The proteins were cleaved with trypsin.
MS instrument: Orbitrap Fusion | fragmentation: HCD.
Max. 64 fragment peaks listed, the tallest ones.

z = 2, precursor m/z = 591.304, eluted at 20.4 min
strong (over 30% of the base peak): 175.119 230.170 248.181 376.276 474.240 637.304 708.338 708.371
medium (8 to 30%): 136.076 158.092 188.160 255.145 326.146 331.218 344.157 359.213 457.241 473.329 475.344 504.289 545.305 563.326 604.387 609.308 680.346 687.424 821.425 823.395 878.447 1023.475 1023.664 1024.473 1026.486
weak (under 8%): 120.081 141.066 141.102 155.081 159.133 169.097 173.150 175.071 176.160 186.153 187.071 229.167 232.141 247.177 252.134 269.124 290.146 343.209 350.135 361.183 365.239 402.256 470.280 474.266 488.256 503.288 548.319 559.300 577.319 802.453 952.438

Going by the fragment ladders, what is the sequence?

Precursor m/z 591.304 at 2+ works out to 1180.593 Da neutral mass.

y series, reading in from the C-terminus, initial value water plus a proton (19.018):
y1 175.119: +156.101 = R
y 361.183: +186.064 = a gap that may be W, or A + D, or E + G (this step gives no order)
y 474.266: +113.083 = L/I
y 545.305: +71.039 = A
y 708.371: +163.066 = Y
y 823.395: +115.024 = D
Gap from the last y ion to MH+: 358.21 = E with the terminal +229.16

b ions read from the N-terminal end; the starting point is a proton (1.007):
b1 359.213: +358.206 = E with the terminal +229.16
b2 474.240: +115.027 = D
b3 637.304: +163.064 = Y
b4 708.338: +71.034 = A
b5 821.425: +113.087 = L/I
b6 878.447: +57.022 = G
Interval from the last b ion to the full peptide (MH+ less H2O): 285.14 = a gap that may be E + R, or V + W (this step gives no order)

Across the two ladders, b 878.447 to the complement of y 175.119: 129.04 = E

For the matched peptide, (+229.16)-EDYALGER, the calculated mass is 1180.593 Da. Note that the steps do not separate L from I.

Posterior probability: 99%
Fragment assignments:
136.076 immonium Y
158.092 y1-NH3
175.119 y1
230.170 cleaved tag
331.218 a1
344.157 y3-NH3
350.135 DYA internal
359.213 b1
361.183 y3
457.241 y4-NH3
474.240 b2
474.266 y4
545.305 y5
609.308 a3
637.304 b3
680.346 a4
708.338 b4
708.371 y6
821.425 b5
823.395 y7
878.447 b6